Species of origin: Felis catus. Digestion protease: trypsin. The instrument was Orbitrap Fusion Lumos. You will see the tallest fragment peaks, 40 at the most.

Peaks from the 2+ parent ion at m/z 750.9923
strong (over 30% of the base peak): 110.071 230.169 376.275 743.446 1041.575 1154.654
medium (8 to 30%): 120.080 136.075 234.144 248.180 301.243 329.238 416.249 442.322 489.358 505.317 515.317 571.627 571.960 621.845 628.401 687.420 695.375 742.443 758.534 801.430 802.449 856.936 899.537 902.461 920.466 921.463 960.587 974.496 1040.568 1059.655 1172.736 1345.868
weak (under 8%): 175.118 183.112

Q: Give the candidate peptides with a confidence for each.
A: (tmt)-VLVSDGVILK(tmt)
Match confidence: confident

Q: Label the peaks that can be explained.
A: 230.17 [intact tag]; 301.24 [a1]; 329.24 [b1]; 376.28 [y1]; 442.32 [b2]; 489.36 [y2]; 743.45 [b5]; 758.53 [y5]; 899.54 [b7]; 960.59 [y7]; 1059.66 [y8]; 1172.74 [y9]

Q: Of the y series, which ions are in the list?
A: y1, y2, y5, y7, y8 and y9.

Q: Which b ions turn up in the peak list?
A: b1, b2, b5 and b7.